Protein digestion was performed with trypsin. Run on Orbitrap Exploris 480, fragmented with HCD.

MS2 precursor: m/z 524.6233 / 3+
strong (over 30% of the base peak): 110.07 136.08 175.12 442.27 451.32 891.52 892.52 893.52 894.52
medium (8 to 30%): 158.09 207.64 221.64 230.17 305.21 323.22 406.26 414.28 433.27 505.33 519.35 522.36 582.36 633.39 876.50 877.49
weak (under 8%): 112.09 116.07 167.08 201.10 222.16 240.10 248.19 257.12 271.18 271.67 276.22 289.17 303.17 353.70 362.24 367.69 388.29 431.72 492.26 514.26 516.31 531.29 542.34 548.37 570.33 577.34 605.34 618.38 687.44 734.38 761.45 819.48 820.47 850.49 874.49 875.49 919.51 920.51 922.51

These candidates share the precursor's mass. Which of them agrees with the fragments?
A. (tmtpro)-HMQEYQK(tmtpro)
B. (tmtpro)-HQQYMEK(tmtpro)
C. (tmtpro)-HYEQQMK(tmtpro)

Best fit: C
The matched b and y ions number 3 for A, 4 for B and 9 for C.

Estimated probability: 0.98
Ion assignments:
imm. H: 110.07
imm. Y: 136.08
b1^2: 221.64
b2^2: 303.17
cleaved tag: 305.21
b3^2: 367.69
a1: 414.28
b4^2: 431.72
b1: 442.27
y1: 451.32
a2: 577.34
y2: 582.36
b2: 605.34
b3: 734.38
y4-H2O: 820.47